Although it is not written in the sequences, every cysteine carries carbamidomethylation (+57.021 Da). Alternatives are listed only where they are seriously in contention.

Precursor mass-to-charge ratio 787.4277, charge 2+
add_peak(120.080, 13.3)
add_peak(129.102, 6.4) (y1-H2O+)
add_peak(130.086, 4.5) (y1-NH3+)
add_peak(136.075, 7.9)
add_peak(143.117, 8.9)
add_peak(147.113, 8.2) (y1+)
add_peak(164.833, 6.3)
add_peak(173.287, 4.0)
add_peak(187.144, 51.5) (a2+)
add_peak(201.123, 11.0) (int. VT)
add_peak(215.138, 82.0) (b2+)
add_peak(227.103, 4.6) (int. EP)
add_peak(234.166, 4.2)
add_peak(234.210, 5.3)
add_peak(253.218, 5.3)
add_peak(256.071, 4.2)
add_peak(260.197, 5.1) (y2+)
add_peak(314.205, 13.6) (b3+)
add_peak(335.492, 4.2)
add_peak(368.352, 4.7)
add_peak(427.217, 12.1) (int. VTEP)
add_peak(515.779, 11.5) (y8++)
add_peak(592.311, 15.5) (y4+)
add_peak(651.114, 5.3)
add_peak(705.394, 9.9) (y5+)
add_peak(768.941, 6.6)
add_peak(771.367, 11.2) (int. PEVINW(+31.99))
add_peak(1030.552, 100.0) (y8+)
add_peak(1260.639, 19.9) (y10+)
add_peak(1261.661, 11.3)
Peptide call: TLVTEPEVINW(+31.99)IK (fairly confident)
PTMs: dioxidation on W11; Calculated mass: 1572.8399 Da; Precursor error: +0.6 ppm; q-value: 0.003; Protein's organism: Flavobacterium johnsoniae; Precursor neutral mass: 1572.841 Da

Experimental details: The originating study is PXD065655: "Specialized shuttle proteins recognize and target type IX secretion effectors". Origin (species): Flavobacterium johnsoniae. enzyme=trypsin. These spectra were measured on Q Exactive Plus. Fragment peaks have been charge-reduced to 1+ wherever their charge could be determined.